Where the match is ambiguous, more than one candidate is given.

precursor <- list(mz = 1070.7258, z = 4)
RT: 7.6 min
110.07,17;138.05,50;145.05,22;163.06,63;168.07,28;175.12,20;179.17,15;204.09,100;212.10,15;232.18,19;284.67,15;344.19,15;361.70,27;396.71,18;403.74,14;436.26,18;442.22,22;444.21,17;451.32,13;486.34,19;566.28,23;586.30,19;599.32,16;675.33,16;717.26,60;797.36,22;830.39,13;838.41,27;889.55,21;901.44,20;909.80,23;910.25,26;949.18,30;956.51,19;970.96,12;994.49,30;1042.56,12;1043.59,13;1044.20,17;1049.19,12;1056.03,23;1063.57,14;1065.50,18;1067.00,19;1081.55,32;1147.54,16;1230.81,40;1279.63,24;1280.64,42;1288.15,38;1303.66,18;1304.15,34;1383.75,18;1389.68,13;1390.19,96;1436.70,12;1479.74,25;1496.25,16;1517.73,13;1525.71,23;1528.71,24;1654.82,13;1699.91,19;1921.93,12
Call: (tmtpro)-YTC(cam)TAQTIVDN(HexNAc2Hex8)SSASADLVVR as its M+2 isotope
Estimated probability: 0.90
Molecular formula: C166[13C]7H286N30[15N]2O89S
Calculated mass: 4276.8734 Da
Share of listed intensity explained: 27%
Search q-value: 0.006
Protein: Contactin-1 (CNTN1, Q12860)
Protein's organism: Homo sapiens
Precursor neutral mass: 4278.874 Da (M+2 peak)
Residues the ladder does not order: Y1-T4, Q6-D17, L18-V20
Peak identities:
110.07,17 (n/a);138.05,50 (HexNAc fragment oxonium);145.05,22 (n/a);163.06,63 (n/a);168.07,28 (HexNAc-2H2O oxonium);175.12,20 (y1);179.17,15 (n/a);204.09,100 (HexNAc oxonium);212.10,15 (n/a);232.18,19 (n/a);284.67,15 (n/a);344.19,15 (n/a);361.70,27 (n/a);396.71,18 (n/a);403.74,14 (n/a);436.26,18 (n/a);442.22,22 (n/a);444.21,17 (n/a);451.32,13 (n/a);486.34,19 (y4);566.28,23 (n/a);586.30,19 (n/a);599.32,16 (n/a);675.33,16 (n/a);717.26,60 (n/a);797.36,22 (n/a);830.39,13 (b4);838.41,27 (n/a);889.55,21 (n/a);901.44,20 (b5);909.80,23 (n/a);910.25,26 (n/a);949.18,30 (n/a);956.51,19 (n/a);970.96,12 (n/a);994.49,30 (Y2^3+);1042.56,12 (n/a);1043.59,13 (n/a);1044.20,17 (n/a);1049.19,12 (n/a);1056.03,23 (n/a);1063.57,14 (n/a);1065.50,18 (n/a);1067.00,19 (n/a);1081.55,32 (n/a);1147.54,16 (n/a);1230.81,40 (n/a);1279.63,24 (n/a);1280.64,42 (n/a);1288.15,38 (Y0^2+);1303.66,18 (n/a);1304.15,34 (n/a);1383.75,18 (n/a);1389.68,13 (Y1^2+);1390.19,96 (Y1^2+ isotope);1436.70,12 (n/a);1479.74,25 (n/a);1496.25,16 (n/a);1517.73,13 (n/a);1525.71,23 (n/a);1528.71,24 (n/a);1654.82,13 (n/a);1699.91,19 (n/a);1921.93,12 (n/a)

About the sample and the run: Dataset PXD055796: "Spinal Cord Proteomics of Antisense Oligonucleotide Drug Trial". The sample material stems from Homo sapiens. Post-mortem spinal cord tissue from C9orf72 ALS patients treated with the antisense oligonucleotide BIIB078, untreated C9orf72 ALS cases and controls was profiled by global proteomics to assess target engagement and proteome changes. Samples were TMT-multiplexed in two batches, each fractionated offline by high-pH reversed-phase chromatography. Conditions of this sample: run type: fraction series; material: spinal cord tissue; extract: high-pH reversed-phase peptide fraction; fraction: 58. Protein cleavage by trypsin. Acquired on Orbitrap Astral with HCD.